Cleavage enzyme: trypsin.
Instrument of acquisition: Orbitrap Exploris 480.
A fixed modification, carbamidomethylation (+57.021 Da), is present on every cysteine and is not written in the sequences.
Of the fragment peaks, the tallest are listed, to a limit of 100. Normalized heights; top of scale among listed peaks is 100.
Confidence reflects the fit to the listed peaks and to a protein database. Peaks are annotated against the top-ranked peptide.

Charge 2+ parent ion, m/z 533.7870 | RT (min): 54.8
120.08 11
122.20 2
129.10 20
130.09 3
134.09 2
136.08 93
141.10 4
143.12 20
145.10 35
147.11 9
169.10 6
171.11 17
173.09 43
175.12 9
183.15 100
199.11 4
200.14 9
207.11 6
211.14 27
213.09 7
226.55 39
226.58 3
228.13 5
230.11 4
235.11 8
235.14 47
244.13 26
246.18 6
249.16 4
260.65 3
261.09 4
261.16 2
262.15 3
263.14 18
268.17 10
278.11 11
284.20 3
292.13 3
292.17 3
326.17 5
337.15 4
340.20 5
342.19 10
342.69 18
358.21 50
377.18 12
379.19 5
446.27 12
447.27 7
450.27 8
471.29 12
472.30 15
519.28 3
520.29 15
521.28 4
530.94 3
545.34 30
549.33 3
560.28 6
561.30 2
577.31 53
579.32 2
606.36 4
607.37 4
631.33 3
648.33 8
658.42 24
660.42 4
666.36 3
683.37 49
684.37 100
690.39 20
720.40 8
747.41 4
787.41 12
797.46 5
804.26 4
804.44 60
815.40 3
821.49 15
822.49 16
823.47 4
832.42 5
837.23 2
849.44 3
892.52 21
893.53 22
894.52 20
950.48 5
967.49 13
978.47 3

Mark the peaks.
- 175.12: y1
- 520.29: y4
- 260.65: y4 2+
- 577.31: y5
- 690.39: y6
- 804.44: y7
- 967.49: y8
- 263.14: b2
- 377.18: b3
- 560.28: y5-NH3
- 787.41: y7-NH3
- 950.48: y8-NH3
- 235.14: a2
- 268.17: internal LGP
- 120.08: Imm-F
- 136.08: Imm-Y

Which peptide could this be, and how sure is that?
VYNLGPTFR
Confidence in the match: 99%
Looks chimeric with: TAAYIVAISR [z=2] - b2 173.09, b3 244.13, y4 446.27, y5 545.34, y6 658.42, y7 821.49, y8 892.52